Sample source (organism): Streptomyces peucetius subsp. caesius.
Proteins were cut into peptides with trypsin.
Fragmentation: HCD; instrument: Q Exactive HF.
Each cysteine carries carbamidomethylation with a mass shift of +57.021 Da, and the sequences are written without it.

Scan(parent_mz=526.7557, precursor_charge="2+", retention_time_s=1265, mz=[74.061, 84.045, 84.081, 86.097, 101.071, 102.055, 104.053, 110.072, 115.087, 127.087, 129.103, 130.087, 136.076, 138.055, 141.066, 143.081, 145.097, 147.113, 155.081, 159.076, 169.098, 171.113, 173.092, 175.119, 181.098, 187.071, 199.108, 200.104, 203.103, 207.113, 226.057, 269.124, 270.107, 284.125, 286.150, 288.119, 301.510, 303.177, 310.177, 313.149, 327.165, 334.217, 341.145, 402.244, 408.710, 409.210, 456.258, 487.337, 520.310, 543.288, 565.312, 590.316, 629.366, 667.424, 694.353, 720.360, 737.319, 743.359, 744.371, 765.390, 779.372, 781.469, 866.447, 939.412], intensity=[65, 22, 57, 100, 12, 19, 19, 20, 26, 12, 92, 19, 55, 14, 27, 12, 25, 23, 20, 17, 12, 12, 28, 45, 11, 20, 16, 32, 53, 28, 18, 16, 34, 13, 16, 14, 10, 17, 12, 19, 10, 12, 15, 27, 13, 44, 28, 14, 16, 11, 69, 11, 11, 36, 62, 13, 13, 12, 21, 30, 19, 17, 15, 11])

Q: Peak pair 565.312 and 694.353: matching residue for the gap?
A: The gap amounts to 129.041; the matching residue is glutamate (E) at residue mass 129.043.

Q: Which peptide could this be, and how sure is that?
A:
#1 ADTAEYVQR (confidence 99%)

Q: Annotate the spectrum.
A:
immonium T 74.061
immonium E-18 84.045
immonium Q 101.071
immonium E 102.055
immonium Y 136.076
a2 159.076
y1 175.119
b2 187.071
b3-18 270.107
y2-17 286.150
b3 288.119
y2 303.177
b4-18 341.145
y3 402.244
y4 565.312
y5 694.353
y6 765.390
y7 866.447

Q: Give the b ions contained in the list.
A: b2 and b3.